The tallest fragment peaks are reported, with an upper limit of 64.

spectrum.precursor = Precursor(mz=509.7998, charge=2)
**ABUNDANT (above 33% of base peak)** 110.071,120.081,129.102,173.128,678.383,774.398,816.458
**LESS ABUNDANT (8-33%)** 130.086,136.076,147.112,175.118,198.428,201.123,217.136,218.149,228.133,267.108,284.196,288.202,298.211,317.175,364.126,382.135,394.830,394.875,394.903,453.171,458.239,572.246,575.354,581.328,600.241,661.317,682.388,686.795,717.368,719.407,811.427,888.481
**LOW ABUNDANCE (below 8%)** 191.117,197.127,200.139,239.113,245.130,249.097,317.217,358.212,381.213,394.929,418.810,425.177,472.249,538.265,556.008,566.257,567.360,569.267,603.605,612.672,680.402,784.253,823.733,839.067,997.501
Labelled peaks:
- y1 +K, 147.112
- y2 +A, 218.149
- y3 +Y, 381.213
- y5 +SL, 581.328
- y6 +P, 678.383
- b2 +IN, 228.133
- y1-H2O, 129.102
- y1-NH3, 130.086
- y2-NH3, 201.123
- y8-NH3, 888.481
- a2, 200.139
- immonium Y, 136.076
Peptide candidates:
#1 INLPSLYAK (0.99)
Mods: none | Chemical formula: C48H79N11O13 | Precursor error: -0.8 ppm | Backbone bonds with an ion: 6 of 8 | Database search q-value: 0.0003 | Measured neutral mass: 1017.585 Da
Probable co-eluting peptide: SLTNDWEDHLAVK/3 at m/z 509.92, with y3 317.217, y5 567.360, y6 682.388, y7 811.427

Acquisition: Organism: Schistosoma mansoni. Conditions of this sample: material: esophageal fragment of adult worm; time: adult, 45 days after mouse infection. Proteins were subjected to digestion with trypsin. The instrument was Q Exactive HF.